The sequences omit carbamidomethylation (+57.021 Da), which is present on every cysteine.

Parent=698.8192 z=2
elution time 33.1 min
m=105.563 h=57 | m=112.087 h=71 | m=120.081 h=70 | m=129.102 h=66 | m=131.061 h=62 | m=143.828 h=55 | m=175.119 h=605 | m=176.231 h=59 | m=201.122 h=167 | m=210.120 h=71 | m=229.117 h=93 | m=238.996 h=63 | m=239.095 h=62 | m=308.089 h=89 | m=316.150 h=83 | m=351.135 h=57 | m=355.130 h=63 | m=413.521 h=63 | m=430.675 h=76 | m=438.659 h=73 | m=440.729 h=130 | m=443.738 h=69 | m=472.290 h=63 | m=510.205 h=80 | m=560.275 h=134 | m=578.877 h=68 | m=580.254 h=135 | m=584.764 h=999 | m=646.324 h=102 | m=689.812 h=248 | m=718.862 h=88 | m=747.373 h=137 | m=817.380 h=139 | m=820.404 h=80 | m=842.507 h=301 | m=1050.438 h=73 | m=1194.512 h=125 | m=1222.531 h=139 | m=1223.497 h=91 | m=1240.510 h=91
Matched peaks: 175.12 = y1 | 560.28 = y5 | 817.38 = y7 | 584.76 = y10^2 | 229.12 = b2 | 316.15 = b3 | 580.25 = b5 | 1222.53 = b11 | 201.12 = a2 | 689.81 = parent-18^2 | 112.09 = imm(R-17)
Proposed peptide: VESLEQEAANER + a sodium ion in place of a proton (+21.982 Da) (site open) (very weak)
Measured neutral mass: 1395.624 Da

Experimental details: organism=Mus musculus. CSF (20 µL) enriched with PreOmics ENRICH-iST kit, trypsin digestion, desalting; EASY-nLC 1000 C18 column, 100 min gradient, Q Exactive data-dependent acquisition, label-free. Sample conditions: material: cerebrospinal fluid; extract: ENRICH-iST bead enrichment. Enzymatic digestion was performed using trypsin. Data were collected on Q Exactive.